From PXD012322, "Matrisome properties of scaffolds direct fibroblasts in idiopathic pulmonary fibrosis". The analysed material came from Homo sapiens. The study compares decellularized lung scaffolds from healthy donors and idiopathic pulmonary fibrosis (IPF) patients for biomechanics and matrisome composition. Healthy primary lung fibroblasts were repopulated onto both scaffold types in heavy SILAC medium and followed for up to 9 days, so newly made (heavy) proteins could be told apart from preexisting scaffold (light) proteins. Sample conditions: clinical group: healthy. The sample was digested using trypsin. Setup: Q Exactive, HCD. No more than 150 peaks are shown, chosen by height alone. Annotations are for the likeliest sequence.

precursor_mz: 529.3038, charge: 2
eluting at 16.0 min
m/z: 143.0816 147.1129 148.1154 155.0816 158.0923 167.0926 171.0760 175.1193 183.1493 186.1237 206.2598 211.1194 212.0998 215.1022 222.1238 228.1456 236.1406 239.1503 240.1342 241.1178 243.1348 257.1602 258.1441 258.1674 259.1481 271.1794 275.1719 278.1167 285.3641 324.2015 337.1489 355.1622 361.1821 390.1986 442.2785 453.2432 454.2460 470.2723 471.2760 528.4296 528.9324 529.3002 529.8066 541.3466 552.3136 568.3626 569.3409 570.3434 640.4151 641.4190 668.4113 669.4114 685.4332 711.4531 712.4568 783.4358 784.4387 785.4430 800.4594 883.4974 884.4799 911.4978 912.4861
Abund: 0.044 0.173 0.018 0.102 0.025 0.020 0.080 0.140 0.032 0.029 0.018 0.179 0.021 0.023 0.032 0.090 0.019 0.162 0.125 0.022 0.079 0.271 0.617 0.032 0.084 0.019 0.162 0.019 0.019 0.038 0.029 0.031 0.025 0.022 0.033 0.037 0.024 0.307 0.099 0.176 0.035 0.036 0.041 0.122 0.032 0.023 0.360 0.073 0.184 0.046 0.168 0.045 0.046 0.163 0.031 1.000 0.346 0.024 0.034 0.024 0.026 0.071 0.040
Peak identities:
147.1129: y1
148.1154: y1+i
211.1194: b2-NH3
215.1022: internal-VD
228.1456: b2
243.1348: internal-LE
257.1602: y2-H2O
258.1441: y2-NH3
259.1481: y2-NH3+i
275.1719: y2
324.2015: b3-NH3
390.1986: y3
442.2785: a4
453.2432: b4-NH3
454.2460: b4-NH3+i
470.2723: b4
471.2760: b4+i
529.3002: p^2
529.8066: p^2+i
541.3466: a5
552.3136: b5-NH3
569.3409: b5
570.3434: b5+i
640.4151: a6
641.4190: a6+i
668.4113: b6
669.4114: b6+i
783.4358: b7
784.4387: b7+i
785.4430: b7+2i
883.4974: a8
911.4978: b8
Peptide matches: {"ARLEVVDQK": "99%"}
Mods: none
Precursor mass error: +0.3 ppm
Explained intensity: 75%
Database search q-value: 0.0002
From protein: Growth/differentiation factor 10 (GDF10, P55107)
Protein positions: 104-112
Species: Homo sapiens